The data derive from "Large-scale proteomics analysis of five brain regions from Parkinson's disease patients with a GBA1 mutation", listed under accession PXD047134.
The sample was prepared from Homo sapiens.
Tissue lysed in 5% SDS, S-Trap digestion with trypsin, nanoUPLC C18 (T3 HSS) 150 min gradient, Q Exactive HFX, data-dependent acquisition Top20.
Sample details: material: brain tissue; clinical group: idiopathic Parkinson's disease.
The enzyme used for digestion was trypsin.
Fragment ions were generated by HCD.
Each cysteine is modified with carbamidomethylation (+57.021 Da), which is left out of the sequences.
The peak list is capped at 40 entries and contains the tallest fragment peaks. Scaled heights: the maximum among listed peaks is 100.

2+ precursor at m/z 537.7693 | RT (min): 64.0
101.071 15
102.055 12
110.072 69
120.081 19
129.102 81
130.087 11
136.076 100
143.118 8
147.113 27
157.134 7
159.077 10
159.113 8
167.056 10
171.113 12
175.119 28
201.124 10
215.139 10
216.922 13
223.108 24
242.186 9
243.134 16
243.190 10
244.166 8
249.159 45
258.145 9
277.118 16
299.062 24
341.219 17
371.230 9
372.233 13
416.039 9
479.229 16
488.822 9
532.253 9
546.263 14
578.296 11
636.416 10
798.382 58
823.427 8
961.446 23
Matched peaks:
147.113 → y1+
479.229 → y4+
578.296 → y5+
798.382 → y7+
961.446 → y8+
129.102 → y1-H2O+
130.087 → y1-NH3+
249.159 → a2+
136.076 → immonium Y
Top hit: IYGYVCATK
Match confidence: secure
Runners-up: -
Modified residues: only the fixed ones
Calculated mass: 1073.5216 Da
Backbone bonds with an ion: 5 of 8
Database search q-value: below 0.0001
From protein: Ubiquitin carboxyl-terminal hydrolase CYLD (CYLD, Q9NQC7)
Taxon: Homo sapiens
Order not shown by the fragments: G3-Y4, C6-T8